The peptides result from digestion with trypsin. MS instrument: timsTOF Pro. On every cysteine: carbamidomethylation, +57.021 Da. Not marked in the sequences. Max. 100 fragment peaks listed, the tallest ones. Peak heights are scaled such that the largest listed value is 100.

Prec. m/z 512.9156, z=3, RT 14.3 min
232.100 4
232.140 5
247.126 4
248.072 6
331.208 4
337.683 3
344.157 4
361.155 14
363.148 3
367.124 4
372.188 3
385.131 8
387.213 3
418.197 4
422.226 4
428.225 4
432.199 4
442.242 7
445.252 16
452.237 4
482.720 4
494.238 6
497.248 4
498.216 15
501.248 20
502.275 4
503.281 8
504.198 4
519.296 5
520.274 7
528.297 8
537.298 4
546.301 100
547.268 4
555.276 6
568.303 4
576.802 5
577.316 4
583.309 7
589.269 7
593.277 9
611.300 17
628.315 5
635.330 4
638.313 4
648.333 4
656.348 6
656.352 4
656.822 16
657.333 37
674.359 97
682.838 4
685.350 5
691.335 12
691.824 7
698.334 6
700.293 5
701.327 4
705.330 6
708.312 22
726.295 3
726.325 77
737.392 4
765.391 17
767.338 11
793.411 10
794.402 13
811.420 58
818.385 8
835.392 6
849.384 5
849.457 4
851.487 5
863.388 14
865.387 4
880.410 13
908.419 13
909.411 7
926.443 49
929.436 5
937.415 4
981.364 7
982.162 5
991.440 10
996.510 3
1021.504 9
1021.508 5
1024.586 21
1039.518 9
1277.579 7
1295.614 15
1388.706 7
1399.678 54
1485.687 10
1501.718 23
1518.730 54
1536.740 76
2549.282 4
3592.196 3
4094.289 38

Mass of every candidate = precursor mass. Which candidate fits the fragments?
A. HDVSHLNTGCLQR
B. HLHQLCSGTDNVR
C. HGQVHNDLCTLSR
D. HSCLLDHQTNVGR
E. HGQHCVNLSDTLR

Choice D, HSCLLDHQTNVGR. Count of matched b and y ions: 1 for A, 1 for B, 1 for C, 20 for D and 1 for E.

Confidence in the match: 0.99
Marked peaks: 546.301 = y5; 674.359 = y6; 726.325 = b6; 1536.740 = p; 811.420 = y7; 1399.678 = y12; 926.443 = y8; 657.333 = y6-NH3; 708.312 = b6-H2O; 611.300 = b5; 656.822 = y11(2+); 445.252 = y4; 498.216 = b4; 1295.614 = y11-NH3; 361.155 = internal SCL; 863.388 = b7; 794.402 = y7-NH3; 908.419 = y8-H2O; 691.335 = y12-H2O(2+); 991.440 = b8; 793.411 = y7-H2O; 593.277 = b5-H2O; 1039.518 = y9; 528.297 = y5-H2O; 385.131 = b3; 909.411 = y8-NH3; 520.274 = y9(2+); 691.824 = y12-NH3(2+); 656.348 = y6-H2O; 494.238 = internal LDHQ; 835.392 = a7; 248.072 = internal SC; 698.334 = a6; 232.140 = y2; 1021.508 = y9-H2O; 576.802 = y10(2+); 344.157 = internal QTN; 432.199 = b7(2+); 367.124 = b3-H2O; 331.208 = y3; 568.303 = y10-NH3(2+); 428.225 = y4-NH3; 337.683 = y6(2+); 372.188 = internal TNVG